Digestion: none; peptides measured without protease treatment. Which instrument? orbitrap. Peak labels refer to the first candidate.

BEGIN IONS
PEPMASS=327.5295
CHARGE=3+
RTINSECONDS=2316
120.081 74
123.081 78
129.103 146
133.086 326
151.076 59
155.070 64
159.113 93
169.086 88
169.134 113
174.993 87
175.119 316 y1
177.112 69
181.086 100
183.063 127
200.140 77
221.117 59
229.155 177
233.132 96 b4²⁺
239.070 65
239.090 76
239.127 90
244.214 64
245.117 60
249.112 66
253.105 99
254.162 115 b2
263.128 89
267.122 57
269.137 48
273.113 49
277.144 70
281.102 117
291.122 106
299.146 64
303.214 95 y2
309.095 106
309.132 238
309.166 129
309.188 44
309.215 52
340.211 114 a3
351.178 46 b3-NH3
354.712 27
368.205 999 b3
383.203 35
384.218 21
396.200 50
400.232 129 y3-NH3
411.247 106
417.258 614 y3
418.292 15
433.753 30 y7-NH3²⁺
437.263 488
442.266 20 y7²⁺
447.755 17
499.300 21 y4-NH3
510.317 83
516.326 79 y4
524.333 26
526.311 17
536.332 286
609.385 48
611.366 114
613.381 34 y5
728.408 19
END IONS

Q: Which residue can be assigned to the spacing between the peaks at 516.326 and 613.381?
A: The spacing of 97.055 matches proline (P), whose residue mass is 97.053.

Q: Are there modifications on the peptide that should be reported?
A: Nope.

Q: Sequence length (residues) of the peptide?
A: Length: 8 residues.

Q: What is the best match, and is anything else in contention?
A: PRNPVNKR 99%